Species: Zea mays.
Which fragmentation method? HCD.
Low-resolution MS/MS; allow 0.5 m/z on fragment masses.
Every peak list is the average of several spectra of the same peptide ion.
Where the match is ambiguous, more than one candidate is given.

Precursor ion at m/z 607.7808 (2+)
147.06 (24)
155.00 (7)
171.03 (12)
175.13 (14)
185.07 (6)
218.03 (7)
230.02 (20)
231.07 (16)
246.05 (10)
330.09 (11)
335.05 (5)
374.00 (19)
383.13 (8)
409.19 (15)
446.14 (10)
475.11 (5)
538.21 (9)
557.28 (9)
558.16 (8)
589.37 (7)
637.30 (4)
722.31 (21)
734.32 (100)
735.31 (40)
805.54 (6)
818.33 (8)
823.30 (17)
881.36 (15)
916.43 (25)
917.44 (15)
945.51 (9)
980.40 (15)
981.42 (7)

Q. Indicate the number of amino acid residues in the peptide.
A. Residues: 10.

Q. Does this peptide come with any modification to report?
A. Yes, it bears oxidation on M2 and oxidation on M4.

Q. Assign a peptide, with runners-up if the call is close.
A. SM[+15.9949]VM[+15.9949]PVESFR
P(correct): 99%

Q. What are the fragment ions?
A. 175.13 [y1]; 218.03 [b2-17]; 409.19 [y3]; 538.21 [y4]; 637.30 [y5]; 734.32 [y6]; 735.31 [y6 isotope]; 881.36 [y7]; 980.40 [y8]; 981.42 [y8 isotope]

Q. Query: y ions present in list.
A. y1, y3, y4, y5, y6, y7 and y8.

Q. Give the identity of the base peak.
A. The identity of the m/z 734.32 peak is y6: the last 6 residues (PVESFR), charge 1+.